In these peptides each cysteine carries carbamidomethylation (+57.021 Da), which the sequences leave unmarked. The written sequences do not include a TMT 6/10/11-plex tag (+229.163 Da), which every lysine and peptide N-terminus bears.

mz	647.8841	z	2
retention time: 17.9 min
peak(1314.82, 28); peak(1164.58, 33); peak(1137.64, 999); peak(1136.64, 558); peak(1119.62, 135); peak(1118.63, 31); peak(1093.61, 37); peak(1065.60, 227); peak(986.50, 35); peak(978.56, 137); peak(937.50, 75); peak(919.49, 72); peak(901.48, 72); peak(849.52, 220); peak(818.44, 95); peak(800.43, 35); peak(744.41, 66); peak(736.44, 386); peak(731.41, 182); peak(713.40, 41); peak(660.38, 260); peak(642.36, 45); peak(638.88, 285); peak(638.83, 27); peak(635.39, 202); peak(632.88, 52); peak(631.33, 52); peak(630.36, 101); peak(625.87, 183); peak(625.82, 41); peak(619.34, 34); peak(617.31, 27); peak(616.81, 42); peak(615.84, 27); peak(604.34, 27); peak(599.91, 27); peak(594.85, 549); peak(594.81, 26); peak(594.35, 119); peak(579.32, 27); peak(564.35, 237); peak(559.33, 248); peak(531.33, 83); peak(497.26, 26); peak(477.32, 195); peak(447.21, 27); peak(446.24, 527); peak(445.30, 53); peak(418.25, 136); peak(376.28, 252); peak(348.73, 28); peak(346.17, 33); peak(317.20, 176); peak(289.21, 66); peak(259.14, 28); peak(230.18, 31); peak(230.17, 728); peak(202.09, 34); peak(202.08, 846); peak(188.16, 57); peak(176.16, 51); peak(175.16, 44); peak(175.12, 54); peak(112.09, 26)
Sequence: SEITASTK 99%
Theoretical neutral mass: 1293.7546 Da
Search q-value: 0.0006
Neutral mass: 1293.754 Da
Stretches of unproven order: none
Explained peaks: 230.17 = tag ion; 446.24 = b2; 736.44 = y5; 638.88 = precursor-H2O 2+; 660.38 = b4; 376.28 = y1; 559.33 = b3; 564.35 = y3; 849.52 = y6; 635.39 = y4; 477.32 = y2; 731.41 = b5; 317.20 = b1; 978.56 = y7; 418.25 = a2; 818.44 = b6; 531.33 = a3; 919.49 = b7; 901.48 = b7-H2O; 289.21 = a1; 642.36 = b4-H2O; 713.40 = b5-H2O; 800.43 = b6-H2O

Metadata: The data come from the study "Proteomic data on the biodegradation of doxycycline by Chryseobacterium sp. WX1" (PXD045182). Organism: Chryseobacterium sp. P567. Experimental condition: strain: WX1; material: cells; time: 24 h; medium: doxycycline degradation medium. Protease for the digest: trypsin. How were the spectra acquired? On Orbitrap Exploris 480, using HCD.